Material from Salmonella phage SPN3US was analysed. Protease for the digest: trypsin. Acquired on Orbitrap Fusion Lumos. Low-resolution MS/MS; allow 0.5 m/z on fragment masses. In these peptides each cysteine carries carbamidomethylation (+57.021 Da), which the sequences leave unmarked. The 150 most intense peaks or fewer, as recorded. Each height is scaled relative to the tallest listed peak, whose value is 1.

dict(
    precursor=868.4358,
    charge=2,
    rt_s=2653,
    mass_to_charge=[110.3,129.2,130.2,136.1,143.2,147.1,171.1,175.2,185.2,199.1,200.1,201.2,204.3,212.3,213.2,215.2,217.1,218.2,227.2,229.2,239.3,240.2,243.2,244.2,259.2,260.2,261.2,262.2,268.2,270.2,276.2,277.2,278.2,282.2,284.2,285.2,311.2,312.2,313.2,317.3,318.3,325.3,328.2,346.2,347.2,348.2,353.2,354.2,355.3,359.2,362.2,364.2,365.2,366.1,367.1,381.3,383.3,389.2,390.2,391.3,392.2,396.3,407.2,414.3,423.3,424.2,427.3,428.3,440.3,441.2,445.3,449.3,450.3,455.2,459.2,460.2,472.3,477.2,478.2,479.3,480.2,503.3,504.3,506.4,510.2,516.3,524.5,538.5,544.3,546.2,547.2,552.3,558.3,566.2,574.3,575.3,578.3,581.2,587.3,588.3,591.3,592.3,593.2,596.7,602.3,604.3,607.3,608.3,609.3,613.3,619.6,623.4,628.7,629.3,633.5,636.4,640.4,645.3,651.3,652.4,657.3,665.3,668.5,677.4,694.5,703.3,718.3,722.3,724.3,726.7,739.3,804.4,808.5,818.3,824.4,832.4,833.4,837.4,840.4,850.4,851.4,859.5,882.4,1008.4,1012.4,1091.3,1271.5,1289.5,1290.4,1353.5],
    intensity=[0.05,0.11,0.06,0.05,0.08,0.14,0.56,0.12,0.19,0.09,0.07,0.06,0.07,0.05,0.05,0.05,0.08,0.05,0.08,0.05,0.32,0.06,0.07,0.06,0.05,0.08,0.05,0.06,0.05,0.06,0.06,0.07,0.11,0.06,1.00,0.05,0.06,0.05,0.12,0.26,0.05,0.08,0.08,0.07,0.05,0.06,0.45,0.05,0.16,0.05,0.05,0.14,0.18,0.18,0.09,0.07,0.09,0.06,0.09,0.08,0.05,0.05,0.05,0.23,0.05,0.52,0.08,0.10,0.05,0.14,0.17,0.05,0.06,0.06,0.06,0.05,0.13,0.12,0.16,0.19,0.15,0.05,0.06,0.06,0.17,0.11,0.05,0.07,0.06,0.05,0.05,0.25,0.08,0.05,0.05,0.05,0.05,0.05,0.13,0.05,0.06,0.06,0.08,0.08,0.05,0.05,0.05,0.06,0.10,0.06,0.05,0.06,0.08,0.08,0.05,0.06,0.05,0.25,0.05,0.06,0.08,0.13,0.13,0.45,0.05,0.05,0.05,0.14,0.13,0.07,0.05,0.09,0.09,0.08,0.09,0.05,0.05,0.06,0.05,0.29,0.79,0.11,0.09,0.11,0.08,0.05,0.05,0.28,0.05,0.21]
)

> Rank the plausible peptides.
- VALVPTM[+15.9949]GNLHDGHMK (prob. 99%)

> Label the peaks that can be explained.
147.1 (y1), 278.2 (y2), 472.3 (y4), 587.3 (y5), 724.3 (y6), 837.4 (y7), 1008.4 (y9), 1353.5 (y12), 677.4 (y12++), 171.1 (b2), 284.2 (b3), 383.3 (b4), 581.2 (b6), 1012.4 (b10), 129.2 (y1-H2O), 455.2 (y4-NH3), 365.2 (b4-H2O), 882.4 (b9-NH3), 143.2 (a2), 355.3 (a4), 859.5 (prec-H2O++), 588.3 (y5 isotope)

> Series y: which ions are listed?
y1, y2, y4, y5, y6, y7, y9 and y12.

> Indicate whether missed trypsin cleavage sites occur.
Zero missed sites.

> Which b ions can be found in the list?
b2, b3, b4, b6 and b10.